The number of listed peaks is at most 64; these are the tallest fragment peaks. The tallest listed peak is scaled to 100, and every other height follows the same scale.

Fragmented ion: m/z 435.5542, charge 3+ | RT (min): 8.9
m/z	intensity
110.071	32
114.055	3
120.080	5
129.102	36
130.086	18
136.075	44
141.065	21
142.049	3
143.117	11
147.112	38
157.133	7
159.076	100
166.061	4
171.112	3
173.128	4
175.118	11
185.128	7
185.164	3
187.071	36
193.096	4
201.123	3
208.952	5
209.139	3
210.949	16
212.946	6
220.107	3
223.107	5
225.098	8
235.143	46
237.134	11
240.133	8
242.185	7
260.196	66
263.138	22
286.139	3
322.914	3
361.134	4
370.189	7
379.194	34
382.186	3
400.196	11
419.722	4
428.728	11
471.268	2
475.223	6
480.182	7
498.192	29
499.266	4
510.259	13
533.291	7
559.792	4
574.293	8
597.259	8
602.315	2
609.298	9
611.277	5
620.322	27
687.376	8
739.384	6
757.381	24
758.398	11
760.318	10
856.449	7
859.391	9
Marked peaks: 147.112 y1; 260.196 y2; 533.291 y5; 620.322 y6; 757.381 y7; 379.194 y7^2+; 856.449 y8; 428.728 y8^2+; 510.259 y9^2+; 559.792 y10^2+; 187.071 b2; 286.139 b3; 859.391 b8; 129.102 y1-H2O; 130.086 y1-NH3; 242.185 y2-H2O; 602.315 y6-H2O; 370.189 y7-H2O^2+; 419.722 y8-H2O^2+; 159.076 a2; 143.117 int(AV-CO); 171.112 int(AV); 209.139 int(VH-CO); 225.098 int(HS); 235.143 int(VY-CO); 237.134 int(VH); 263.138 int(VY); 361.134 int(SSAD); 400.196 int(YVH); 499.266 int(VYVH); 110.071 imm. H; 136.075 imm. Y
Hits:
#1 DAVYVHSSADLK, probability 99%
Modified residues: none
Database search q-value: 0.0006
From protein: Aldehyde dehydrogenase (DDB_G0276305, Q551V0)
Protein positions: 296-307
Organism: Dictyostelium discoideum

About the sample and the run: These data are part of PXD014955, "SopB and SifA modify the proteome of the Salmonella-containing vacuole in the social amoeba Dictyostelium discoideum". Species in the dataset: Dictyostelium discoideum and Salmonella enterica subsp. enterica serovar Typhimurium str. 14028S. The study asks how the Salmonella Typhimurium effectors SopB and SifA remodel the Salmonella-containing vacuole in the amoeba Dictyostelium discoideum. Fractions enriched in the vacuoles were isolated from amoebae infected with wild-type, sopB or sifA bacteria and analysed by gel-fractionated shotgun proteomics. Sample details: fraction: gel slice 4. Protease for the digest: trypsin. Fragment spectra were generated by HCD and measured on Q Exactive.